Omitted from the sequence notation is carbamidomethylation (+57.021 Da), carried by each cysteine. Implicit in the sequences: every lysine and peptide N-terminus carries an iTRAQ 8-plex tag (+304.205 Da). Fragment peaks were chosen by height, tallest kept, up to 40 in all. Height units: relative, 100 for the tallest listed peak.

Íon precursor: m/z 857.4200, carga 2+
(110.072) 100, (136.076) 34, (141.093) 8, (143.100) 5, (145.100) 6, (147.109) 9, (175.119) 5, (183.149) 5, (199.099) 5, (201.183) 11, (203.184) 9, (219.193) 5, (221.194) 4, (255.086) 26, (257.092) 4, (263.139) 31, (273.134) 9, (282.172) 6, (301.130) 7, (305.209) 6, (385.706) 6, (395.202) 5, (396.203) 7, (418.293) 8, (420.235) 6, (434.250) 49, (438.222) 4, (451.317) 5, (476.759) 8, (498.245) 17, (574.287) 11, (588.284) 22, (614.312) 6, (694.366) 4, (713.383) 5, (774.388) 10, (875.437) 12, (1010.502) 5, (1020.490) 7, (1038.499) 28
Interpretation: EPQDTYHYLPF, probability 99%
Modified residues: only the fixed ones | Chemical formula: C74[13C]7H112N17[15N]O23 | Precursor error: -5.7 ppm | Matched intensity: 62% | Cleavages seen: 6 of 10 | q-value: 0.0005 | Protein match: Clusterin (CLU, P10909) | Location: 199-209 | Organism: Homo sapiens | Peptide ends: one end was not made by the enzyme | Order taken from the database: P2-D4, Y8-L9, P10-F11
Fragment ions: imm H at 110.07 | imm Y at 136.08 | y_2 at 263.14 | YH-CO internal at 273.13 | YH internal at 301.13 | intact tag at 305.21 | b_1 at 434.25 | b_7 2+ at 588.28 | b_4 at 774.39 | b_5 at 875.44 | a_6 at 1010.50 | b_6-H2O at 1020.49 | b_6 at 1038.50

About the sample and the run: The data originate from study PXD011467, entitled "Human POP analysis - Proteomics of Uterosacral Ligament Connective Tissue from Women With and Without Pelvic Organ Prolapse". The material is from Homo sapiens. Conditions of this sample: material: uterosacral ligament connective tissue. enzyme=trypsin. Data acquired on Q Exactive.